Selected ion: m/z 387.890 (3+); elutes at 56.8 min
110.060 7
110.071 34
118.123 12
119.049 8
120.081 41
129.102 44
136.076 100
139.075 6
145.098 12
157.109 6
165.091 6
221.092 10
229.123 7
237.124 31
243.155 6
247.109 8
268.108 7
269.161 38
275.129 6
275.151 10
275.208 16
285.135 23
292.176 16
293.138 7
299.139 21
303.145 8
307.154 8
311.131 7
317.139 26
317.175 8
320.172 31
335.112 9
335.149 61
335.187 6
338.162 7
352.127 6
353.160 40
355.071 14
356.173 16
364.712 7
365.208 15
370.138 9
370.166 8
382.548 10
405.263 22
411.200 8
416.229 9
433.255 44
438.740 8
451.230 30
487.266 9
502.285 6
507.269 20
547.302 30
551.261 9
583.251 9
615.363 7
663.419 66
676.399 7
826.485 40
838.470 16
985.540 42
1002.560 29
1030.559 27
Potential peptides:
#1 RYLNKAFHI, 0.99
Modified residues: none
Calculated monoisotopic mass: 1160.6455 Da
Explained intensity: 42%
Bond coverage: 7 of 8
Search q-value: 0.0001
Observed mass: 1160.648 Da
Residues the ladder does not order: R1-Y2
Assignments: [(110.071, "imm H"), (120.081, "imm F"), (136.076, "imm Y"), (269.161, "y2"), (292.176, "a2"), (303.145, "b2-NH3"), (320.172, "b2"), (356.173, "internal AFH"), (364.712, "b6-H2O²⁺"), (365.208, "y6²⁺"), (405.263, "a3"), (416.229, "y3"), (433.255, "b3"), (438.740, "b7-NH3²⁺"), (487.266, "y4"), (507.269, "b8-NH3²⁺"), (547.302, "b4"), (615.363, "y5"), (1002.560, "a8"), (1030.559, "b8")]

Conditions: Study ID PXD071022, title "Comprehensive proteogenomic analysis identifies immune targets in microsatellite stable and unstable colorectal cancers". Source organism: Homo sapiens. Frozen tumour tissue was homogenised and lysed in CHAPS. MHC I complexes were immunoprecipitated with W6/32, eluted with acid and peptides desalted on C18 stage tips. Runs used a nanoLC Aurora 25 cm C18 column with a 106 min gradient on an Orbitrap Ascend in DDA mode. Conditions of this sample: material: primary tumor tissue (sigmoid colon); clinical group: colon adenocarcinoma; extract: HLA class I peptides (W6/32 immunoprecipitation). Protease: none. Recorded on Orbitrap Ascend.